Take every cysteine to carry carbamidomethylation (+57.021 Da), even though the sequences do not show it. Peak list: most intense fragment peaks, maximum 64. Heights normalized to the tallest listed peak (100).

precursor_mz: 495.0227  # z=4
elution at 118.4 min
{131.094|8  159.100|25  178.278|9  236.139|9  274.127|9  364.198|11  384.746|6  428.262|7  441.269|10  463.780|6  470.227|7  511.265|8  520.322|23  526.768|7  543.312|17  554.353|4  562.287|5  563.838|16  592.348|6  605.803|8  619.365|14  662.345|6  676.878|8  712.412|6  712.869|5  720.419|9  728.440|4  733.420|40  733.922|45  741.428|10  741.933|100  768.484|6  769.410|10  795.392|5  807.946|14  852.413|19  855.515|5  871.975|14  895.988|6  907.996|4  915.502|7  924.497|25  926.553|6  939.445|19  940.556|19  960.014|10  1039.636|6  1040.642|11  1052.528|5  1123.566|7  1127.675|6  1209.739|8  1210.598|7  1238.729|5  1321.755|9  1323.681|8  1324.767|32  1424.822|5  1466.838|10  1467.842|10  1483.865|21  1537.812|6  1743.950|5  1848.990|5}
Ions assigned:
- z(1), 131.094
- z(4), 441.269
- z(5), 554.353
- z(7), 768.484
- z(7)^2+, 384.746
- z(8), 855.515
- z(8)^2+, 428.262
- z(9), 926.553
- z(9)^2+, 463.780
- z(10), 1039.636
- z(10)^2+, 520.322
- z(11)^2+, 563.838
- z(12)^2+, 592.348
- z(15)^2+, 807.946
- z(16)^2+, 871.975
- c(2), 236.139
- c(3), 364.198
- c(4), 511.265
- c(6), 795.392
- c(7), 852.413
- c(8), 939.445
- c(8)^2+, 470.227
- c(9), 1052.528
- c(9)^2+, 526.768
- c(10), 1123.566
- c(10)^2+, 562.287
- c(11), 1210.598
- c(11)^2+, 605.803
- c(12), 1323.681
- c(12)^2+, 662.345
- c(13)^2+, 712.869
- c(14), 1537.812
- c(14)^2+, 769.410
- c(16)^2+, 895.988
- c(17)^2+, 924.497
- z(10)+H, 1040.642
- z(11)+H, 1127.675
- z(13)+H, 1321.755
- z(16)+H, 1743.950
Possible identities:
  FAQFFHGSLASLTIRPGK 0.99
PTMs: none | Error: -0.8 ppm | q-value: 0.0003 | Protein's organism: Mus musculus | Precursor neutral mass: 1976.062 Da

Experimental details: The sample was prepared from Mus musculus. Conditions of this sample: material: hippocampal synaptosomes; treatment: DSSO cross-linking. Digestion protease: trypsin. The instrument was LTQ Orbitrap, and the fragmentation method was ETD.